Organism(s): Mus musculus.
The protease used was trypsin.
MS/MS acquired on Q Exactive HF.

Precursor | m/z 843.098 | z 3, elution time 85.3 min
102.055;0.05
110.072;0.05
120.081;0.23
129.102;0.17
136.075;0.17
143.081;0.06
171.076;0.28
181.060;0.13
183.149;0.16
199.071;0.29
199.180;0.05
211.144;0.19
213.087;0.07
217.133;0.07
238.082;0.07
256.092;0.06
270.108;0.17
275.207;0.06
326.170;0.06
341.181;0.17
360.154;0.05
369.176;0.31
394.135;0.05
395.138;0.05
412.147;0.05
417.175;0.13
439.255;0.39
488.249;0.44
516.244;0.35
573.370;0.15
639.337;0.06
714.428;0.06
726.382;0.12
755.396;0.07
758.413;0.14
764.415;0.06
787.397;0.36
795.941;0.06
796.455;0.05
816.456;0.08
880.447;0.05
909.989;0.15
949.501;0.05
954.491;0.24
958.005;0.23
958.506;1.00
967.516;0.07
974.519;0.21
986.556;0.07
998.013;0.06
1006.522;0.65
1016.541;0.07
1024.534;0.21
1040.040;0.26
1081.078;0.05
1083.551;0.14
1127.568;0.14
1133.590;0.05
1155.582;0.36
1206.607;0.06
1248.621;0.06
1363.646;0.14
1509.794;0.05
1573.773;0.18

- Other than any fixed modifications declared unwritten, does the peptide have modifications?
  Yep: oxidation on M14.

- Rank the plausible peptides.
  FPDGVPLLDPIDDM[Oxidation]GIQDQGLKK, probability 99%

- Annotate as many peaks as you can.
  275.207 [y2], 573.370 [y5], 816.456 [y7], 986.556 [y9], 1133.590 [y10], 1248.621 [y11], 1363.646 [y12], 1573.773 [y14], 787.397 [y14 2+], 1006.522 [y18 2+], 360.154 [b3], 417.175 [b4], 516.244 [b5], 726.382 [b7], 954.491 [b9], 129.102 [y1-H2O], 1509.794 [y14-CH4SO], 755.396 [y14-CH4SO 2+], 974.519 [y18-CH4SO 2+], 998.013 [y18-NH3 2+], 217.133 [a2], 488.249 [a5], 270.108 [internal-PDG], 326.170 [internal-LDP], 369.176 [internal-PDGV], 439.255 [internal-PLLD], 120.081 [F immonium]

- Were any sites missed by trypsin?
  missed=1; after K22.